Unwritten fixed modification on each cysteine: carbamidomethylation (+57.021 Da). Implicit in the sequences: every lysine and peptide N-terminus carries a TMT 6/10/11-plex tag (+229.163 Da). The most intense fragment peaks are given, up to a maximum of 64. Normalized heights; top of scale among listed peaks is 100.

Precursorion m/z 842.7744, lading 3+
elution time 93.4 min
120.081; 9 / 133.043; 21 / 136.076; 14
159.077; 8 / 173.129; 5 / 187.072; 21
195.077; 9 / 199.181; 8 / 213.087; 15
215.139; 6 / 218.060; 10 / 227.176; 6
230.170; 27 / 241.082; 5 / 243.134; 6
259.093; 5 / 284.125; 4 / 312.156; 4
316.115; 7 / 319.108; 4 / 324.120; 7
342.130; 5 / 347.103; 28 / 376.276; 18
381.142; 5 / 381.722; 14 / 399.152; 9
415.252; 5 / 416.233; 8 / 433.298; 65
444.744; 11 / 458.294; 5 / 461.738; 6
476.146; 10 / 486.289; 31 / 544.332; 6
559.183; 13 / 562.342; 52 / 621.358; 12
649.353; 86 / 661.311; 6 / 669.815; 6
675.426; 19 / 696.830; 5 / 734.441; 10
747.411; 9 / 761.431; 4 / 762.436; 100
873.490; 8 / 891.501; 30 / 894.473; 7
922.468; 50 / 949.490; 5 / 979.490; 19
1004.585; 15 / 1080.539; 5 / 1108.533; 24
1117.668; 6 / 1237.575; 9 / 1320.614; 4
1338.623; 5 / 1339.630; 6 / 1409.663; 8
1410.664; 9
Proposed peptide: GAGAYICGEETALIESLEGK
Assignment confidence: almost certain, 99%
Modified residues: only the fixed ones
Share of listed intensity explained: 83%
Bond coverage: 16 of 19
From protein: NADH dehydrogenase [ubiquinone] flavoprotein 1, mitochondrial (ND-51, Q9VMI3)
Organism: Drosophila melanogaster
Neutral mass: 2525.301 Da
Annotation:
120.081; 9 <unknown> / 133.043; 21 <immonium C(cam)> / 136.076; 14 <immonium Y>
159.077; 8 <internal GE-CO> / 173.129; 5 <unknown> / 187.072; 21 <internal GE>
195.077; 9 <unknown> / 199.181; 8 <internal LI-CO> / 213.087; 15 <unknown>
215.139; 6 <internal IE-CO> / 218.060; 10 <internal CG> / 227.176; 6 <internal LI>
230.170; 27 <intact tag> / 241.082; 5 <internal EE-H2O> / 243.134; 6 <internal IE>
259.093; 5 <internal EE> / 284.125; 4 <unknown> / 312.156; 4 <unknown>
316.115; 7 <internal GEE> / 319.108; 4 <unknown> / 324.120; 7 <unknown>
342.130; 5 <unknown> / 347.103; 28 <internal CGE> / 376.276; 18 <y1>
381.142; 5 <unknown> / 381.722; 14 <unknown> / 399.152; 9 <unknown>
415.252; 5 <b3> / 416.233; 8 <unknown> / 433.298; 65 <y2>
444.744; 11 <unknown> / 458.294; 5 <a4> / 461.738; 6 <unknown>
476.146; 10 <internal CGEE> / 486.289; 31 <b4> / 544.332; 6 <y3-H2O>
559.183; 13 <unknown> / 562.342; 52 <y3> / 621.358; 12 <a5>
649.353; 86 <b5> / 661.311; 6 <unknown> / 669.815; 6 <unknown>
675.426; 19 <y4> / 696.830; 5 <unknown> / 734.441; 10 <a6>
747.411; 9 <unknown> / 761.431; 4 <unknown> / 762.436; 100 <b6>
873.490; 8 <y6-H2O> / 891.501; 30 <y6> / 894.473; 7 <a7>
922.468; 50 <b7> / 949.490; 5 <unknown> / 979.490; 19 <b8>
1004.585; 15 <y7> / 1080.539; 5 <a9> / 1108.533; 24 <b9>
1117.668; 6 <y8> / 1237.575; 9 <b10> / 1320.614; 4 <b11-H2O>
1338.623; 5 <b11> / 1339.630; 6 <b11 iso1> / 1409.663; 8 <b12>
1410.664; 9 <b12 iso1>

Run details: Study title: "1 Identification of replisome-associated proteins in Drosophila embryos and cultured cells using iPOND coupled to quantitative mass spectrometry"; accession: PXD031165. Organism of origin: Drosophila melanogaster. Recorded for this sample: extract: iPOND streptavidin pull-down of EdU-labelled nascent chromatin; multiplexed conditions: EdU pulse and thymidine chase replicates. Digestion: trypsin. Peptides were fragmented with HCD.